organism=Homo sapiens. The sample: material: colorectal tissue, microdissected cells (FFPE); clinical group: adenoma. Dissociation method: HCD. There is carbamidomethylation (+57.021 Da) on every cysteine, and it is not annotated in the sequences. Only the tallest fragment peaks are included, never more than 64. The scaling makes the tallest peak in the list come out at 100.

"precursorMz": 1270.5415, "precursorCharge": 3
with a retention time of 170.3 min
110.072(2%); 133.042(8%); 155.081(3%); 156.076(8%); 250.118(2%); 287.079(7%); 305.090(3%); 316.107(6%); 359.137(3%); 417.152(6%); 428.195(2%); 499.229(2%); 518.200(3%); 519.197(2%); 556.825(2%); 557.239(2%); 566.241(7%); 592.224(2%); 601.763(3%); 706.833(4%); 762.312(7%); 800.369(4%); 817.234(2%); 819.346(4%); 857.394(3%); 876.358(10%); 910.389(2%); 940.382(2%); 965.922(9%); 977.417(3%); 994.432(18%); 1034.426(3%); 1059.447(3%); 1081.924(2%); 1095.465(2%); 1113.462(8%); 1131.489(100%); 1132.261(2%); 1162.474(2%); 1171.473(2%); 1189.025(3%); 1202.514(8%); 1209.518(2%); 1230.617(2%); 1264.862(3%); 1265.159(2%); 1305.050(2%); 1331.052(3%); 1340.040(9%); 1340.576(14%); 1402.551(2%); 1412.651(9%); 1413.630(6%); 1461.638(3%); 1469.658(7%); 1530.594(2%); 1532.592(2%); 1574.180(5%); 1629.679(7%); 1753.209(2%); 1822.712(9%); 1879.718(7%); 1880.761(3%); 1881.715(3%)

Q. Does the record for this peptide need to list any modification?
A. No, nothing to report.

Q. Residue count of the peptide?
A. The peptide has 35 residues.

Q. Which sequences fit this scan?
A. GSCPTCPEDRLEQYEGPGFCGPLAPGTGGPFTTCH
Conf.: firm
Alternative assignments: nothing close

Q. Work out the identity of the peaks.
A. 110.07 = imm. H, 133.04 = imm. C(cam), 155.08 = internal GP, 156.08 = y1, 287.08 = b3-H2O, 305.09 = b3, 316.11 = y2, 359.14 = internal CPT, 417.15 = y3, 428.20 = internal CGPL, 518.20 = y4, 519.20 = internal PGFCG, 557.24 = y11-H2O^2, 566.24 = y11^2, 601.76 = y12^2, 706.83 = y14^2, 762.31 = y6, 819.35 = y7, 876.36 = y8, 940.38 = b16^2, 965.92 = y19^2, 977.42 = y9, 994.43 = y20^2, 1034.43 = y10, 1081.92 = b19-H2O^2, 1113.46 = y11-H2O, 1131.49 = y11, 1162.47 = b20-NH3^2, 1202.51 = y12, 1264.86 = parent-NH3^3, 1331.05 = b24-H2O^2, 1340.04 = b24^2, 1402.55 = b12, 1412.65 = y14, 1469.66 = y15, 1530.59 = b13, 1574.18 = y29^2, 1629.68 = y16, 1822.71 = b15, 1879.72 = b16

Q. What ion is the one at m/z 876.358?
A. You are looking at y8 at m/z 876.358, which corresponds to the last 8 residues (GGPFTTCH), charge 1+.